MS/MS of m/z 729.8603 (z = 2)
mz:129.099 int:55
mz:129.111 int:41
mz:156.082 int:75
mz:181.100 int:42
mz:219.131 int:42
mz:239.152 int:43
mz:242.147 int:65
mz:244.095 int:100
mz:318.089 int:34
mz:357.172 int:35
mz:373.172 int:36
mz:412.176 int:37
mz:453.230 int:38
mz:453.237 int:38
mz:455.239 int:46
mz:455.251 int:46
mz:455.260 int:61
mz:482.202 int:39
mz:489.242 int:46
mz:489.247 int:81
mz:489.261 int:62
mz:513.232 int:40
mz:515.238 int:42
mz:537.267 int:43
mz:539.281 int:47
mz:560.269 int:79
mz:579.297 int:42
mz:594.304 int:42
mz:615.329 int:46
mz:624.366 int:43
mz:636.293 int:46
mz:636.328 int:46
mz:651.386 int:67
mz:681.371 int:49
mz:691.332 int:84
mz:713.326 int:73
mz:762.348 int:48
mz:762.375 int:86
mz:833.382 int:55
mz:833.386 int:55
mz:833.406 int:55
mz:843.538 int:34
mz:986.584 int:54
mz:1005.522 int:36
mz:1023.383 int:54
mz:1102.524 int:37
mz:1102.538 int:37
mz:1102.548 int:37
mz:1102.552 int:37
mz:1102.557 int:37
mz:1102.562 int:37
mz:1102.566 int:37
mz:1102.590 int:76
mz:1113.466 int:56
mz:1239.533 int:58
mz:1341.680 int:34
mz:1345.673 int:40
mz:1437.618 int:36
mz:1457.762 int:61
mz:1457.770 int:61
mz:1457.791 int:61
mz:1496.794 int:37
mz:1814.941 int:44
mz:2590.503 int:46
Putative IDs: {"INEPTAAAMAYGLH": "99%"}
Molecular formula: C64H99N17O20S | Calculated mass: 1457.6973 Da | Explained intensity: 19% | Protein: Heat shock 70 kDa protein 13 (HSPA13, P48723) | Residues: 201-214 | Measured neutral mass: 1457.706 Da
Assignments: 156.082 y1; 489.247 y4; 560.269 y5; 691.332 y6; 762.348 y7; 833.406 y8; 1005.522 y10; 1102.538 y11; 1345.673 y13; 357.172 b3; 537.267 b5-H2O

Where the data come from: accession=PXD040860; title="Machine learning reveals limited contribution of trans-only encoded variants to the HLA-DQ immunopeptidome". Sample: Homo sapiens. Sample preparation did not include digestion with a protease. The instrument was TripleTOF 5600.